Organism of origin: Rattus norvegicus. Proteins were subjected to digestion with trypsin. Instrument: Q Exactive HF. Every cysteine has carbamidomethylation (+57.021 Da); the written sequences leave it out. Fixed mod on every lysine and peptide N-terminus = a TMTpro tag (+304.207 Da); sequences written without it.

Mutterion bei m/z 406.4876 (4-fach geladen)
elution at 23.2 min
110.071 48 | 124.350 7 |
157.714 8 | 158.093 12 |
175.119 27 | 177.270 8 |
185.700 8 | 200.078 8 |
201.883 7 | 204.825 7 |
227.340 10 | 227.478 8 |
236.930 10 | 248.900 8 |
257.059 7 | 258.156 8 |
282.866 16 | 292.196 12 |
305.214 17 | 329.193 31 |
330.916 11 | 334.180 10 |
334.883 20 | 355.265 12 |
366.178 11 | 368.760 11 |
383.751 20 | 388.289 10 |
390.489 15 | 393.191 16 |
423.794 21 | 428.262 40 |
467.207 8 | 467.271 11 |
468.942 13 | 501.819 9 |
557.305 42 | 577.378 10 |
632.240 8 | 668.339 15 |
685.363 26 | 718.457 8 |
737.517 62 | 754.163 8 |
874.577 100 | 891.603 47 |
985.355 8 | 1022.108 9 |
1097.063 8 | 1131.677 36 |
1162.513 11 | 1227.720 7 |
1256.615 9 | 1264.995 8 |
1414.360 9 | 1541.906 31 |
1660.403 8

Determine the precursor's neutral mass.
(m/z − 1.00728) × 4 = 1621.921 Da.

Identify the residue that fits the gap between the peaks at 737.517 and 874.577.
For a gap of 137.060, the match is histidine (H), with residue mass 137.059.

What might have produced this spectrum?
KHQEVAM(ox)R, fairly confident, 95%

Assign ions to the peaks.
175.119 -> y1 | 393.191 -> y3 | 737.517 -> b1 | 874.577 -> b2 | 292.196 -> b2^3+ | 501.819 -> b3^2+ | 334.883 -> b3^3+ | 1131.677 -> b4 | 158.093 -> y1-NH3 | 258.156 -> y2-CH4SO | 329.193 -> y3-CH4SO | 428.262 -> y4-CH4SO | 557.305 -> y5-CH4SO | 685.363 -> y6-CH4SO | 366.178 -> y6-H2O^2+ | 390.489 -> precursor-CH4SO^4+ | 110.071 -> imm(H) | 305.214 -> intact tag

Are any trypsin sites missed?
1 altogether: after K1.

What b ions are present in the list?
b1, b2, b3 and b4.

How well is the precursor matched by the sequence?
We calculate m/z 406.4878, so the error is -0.4 ppm.

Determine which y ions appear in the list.
y1 and y3.